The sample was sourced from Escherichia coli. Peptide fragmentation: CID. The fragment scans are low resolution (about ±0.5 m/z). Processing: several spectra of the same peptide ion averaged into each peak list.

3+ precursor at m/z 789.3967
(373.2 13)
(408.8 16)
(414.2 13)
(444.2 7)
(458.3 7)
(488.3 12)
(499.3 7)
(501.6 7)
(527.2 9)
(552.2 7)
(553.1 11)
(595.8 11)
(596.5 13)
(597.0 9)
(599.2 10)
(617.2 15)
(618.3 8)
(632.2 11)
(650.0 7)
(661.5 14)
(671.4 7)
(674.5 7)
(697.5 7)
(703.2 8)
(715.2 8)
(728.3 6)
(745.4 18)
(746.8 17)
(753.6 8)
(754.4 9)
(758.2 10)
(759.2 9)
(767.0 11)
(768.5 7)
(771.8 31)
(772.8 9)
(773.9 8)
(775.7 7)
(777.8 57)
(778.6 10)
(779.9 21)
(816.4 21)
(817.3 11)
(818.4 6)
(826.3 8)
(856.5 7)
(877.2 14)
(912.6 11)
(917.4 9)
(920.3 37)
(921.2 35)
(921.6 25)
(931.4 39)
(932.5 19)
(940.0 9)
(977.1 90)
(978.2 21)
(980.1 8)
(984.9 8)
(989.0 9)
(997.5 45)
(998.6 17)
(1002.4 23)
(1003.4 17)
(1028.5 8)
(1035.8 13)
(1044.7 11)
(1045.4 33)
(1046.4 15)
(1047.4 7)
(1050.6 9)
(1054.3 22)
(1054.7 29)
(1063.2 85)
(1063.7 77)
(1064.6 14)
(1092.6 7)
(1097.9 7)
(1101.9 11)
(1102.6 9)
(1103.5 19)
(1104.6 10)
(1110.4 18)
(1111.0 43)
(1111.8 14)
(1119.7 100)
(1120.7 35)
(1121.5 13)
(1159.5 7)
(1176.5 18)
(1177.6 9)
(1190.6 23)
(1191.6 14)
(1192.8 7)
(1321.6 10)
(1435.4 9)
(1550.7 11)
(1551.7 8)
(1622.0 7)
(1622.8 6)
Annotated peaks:
373.2 → y3 +LIK
488.3 → y4 +D
617.2 → y5 +E
745.4 → y6 +K
816.4 → y7 +A
408.8 → y7^2
931.4 → y8 +D
1002.4 → y9 +A
501.6 → y9^2
1103.5 → y10 +T
552.2 → y10^2
1190.6 → y11 +S
595.8 → y11^2
1321.6 → y12 +M
661.5 → y12^2
826.3 → y15^2 +SNE
920.3 → y17^2 +ST
977.1 → y18^2 +I
1063.2 → y20^2 +GD
1119.7 → y21^2 +I
414.2 → b4
527.2 → b5 +I
715.2 → b7 +ST
1045.4 → b10 +SNE
1176.5 → b11 +M
632.2 → b12^2 +S
1550.7 → b15 +TAD
775.7 → b15^2
940.0 → b18^2 +AKE
997.5 → b19^2 +D
1111.0 → b21^2 +LI
728.3 → y6-17
1159.5 → b11-17
767.0 → b15-18^2
499.3 → a5
618.3 → y5 iso1
817.3 → y7 iso1
932.5 → y8 iso1
1003.4 → y9 iso1
1046.4 → b10 iso1
1104.6 → y10 iso1
1177.6 → b11 iso1
1191.6 → y11 iso1
1551.7 → b15 iso1
Sequence: KIGDISTSNEMSTADAKEDLIK
Chance of being right: 99%
PTMs: none | Chemical formula: C98H168N26O39S | Explained intensity: 54% | Cleavages seen: 16 of 21 | Source protein: Uncharacterized protein YahO (yahO, P75694) | Protein positions: 39-60